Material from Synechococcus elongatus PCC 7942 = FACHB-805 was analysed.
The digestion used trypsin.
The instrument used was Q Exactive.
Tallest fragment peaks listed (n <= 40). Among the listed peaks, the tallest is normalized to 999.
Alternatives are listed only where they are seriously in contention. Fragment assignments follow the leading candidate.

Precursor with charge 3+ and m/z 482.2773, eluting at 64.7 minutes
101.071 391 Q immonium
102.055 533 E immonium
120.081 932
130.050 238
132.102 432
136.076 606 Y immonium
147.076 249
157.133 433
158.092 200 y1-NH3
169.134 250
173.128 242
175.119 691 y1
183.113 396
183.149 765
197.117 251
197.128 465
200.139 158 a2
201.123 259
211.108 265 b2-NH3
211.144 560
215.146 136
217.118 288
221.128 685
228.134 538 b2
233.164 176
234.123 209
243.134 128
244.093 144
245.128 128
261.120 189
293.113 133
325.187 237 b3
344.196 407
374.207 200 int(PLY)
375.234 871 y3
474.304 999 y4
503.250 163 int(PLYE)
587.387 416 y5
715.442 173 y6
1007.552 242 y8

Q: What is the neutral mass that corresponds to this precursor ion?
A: The calculation (m/z − 1.00728) × 3 returns 1443.810 Da.

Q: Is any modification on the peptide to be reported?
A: No reportable modification.

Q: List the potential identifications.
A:
1. LNPLYEQLVSLR, confident, 99%

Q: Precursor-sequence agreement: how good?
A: Error in ppm: +1.0 (calculated m/z 482.2768).

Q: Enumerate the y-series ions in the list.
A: y1, y3, y4, y5, y6 and y8.

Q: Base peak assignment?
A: Identity of m/z 474.304: y4 - the last 4 residues (VSLR), charge 1+.